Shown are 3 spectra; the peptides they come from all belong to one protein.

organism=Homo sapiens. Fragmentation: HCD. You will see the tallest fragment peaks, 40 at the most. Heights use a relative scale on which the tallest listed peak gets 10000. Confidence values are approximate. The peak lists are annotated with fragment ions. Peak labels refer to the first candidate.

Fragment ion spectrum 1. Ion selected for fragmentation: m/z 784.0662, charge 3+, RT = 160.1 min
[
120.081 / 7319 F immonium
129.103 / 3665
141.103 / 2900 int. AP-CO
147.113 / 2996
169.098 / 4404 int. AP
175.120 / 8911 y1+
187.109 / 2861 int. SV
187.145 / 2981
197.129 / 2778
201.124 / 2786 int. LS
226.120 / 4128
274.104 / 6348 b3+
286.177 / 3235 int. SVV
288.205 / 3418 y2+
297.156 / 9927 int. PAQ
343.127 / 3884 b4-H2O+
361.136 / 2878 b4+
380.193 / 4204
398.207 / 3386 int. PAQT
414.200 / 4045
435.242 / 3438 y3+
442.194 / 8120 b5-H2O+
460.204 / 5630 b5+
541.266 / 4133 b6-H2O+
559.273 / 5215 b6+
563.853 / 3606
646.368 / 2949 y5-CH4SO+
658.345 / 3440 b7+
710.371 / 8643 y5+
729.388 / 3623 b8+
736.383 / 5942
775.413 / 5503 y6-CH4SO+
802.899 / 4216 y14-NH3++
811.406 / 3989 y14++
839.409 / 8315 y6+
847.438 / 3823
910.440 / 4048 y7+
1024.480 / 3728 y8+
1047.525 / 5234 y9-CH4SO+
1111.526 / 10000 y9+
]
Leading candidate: TGDSVVVAPAQTLSNAEFQM[+15.9949]LR
Assignment confidence: 99%
Other candidates: none in contention

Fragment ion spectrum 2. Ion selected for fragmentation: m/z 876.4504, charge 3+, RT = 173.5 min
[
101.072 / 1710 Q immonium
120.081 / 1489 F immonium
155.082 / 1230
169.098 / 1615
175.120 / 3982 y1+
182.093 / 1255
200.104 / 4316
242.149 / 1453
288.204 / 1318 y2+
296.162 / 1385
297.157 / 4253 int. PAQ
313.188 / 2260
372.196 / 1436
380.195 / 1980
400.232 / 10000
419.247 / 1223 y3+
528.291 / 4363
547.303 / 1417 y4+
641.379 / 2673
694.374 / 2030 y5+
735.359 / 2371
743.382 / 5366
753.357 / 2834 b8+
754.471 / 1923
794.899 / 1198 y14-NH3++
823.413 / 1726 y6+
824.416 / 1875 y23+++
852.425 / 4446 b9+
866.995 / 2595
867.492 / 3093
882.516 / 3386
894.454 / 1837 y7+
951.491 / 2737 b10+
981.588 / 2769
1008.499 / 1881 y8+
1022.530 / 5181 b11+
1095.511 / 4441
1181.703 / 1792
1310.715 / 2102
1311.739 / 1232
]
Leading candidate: GVHTGDSVVVAPAQTLSNAEFQMLR
Assignment confidence: 99%
Other candidates: none in contention

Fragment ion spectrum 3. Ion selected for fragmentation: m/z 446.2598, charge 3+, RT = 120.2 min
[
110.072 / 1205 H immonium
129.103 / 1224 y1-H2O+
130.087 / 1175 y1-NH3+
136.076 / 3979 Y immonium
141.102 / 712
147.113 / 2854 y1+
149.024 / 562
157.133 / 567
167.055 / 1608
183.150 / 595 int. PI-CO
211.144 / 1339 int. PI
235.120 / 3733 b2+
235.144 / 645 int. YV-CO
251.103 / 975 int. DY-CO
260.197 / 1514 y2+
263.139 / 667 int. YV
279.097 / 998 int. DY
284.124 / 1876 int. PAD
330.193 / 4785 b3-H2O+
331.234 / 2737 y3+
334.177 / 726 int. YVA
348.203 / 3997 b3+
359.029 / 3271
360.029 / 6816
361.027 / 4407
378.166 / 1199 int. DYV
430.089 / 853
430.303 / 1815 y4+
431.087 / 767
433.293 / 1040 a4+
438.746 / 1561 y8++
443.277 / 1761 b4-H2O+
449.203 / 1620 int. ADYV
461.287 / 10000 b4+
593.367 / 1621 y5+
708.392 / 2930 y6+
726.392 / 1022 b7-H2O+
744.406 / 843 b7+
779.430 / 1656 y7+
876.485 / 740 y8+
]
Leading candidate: HPIIPADYVAIK
Assignment confidence: 99%
Other candidates: none in contention

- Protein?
  Carbamoyl-phosphate synthase [ammonia], mitochondrial (CPS1, P31327).

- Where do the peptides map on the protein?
  GVHTGDSVVVAPAQTLSNAEFQMLR (657-681), TGDSVVVAPAQTLSNAEFQMLR (660-681), HPIIPADYVAIK (1298-1309).

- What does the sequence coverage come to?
  2% of the protein: 37 of 1500 residues.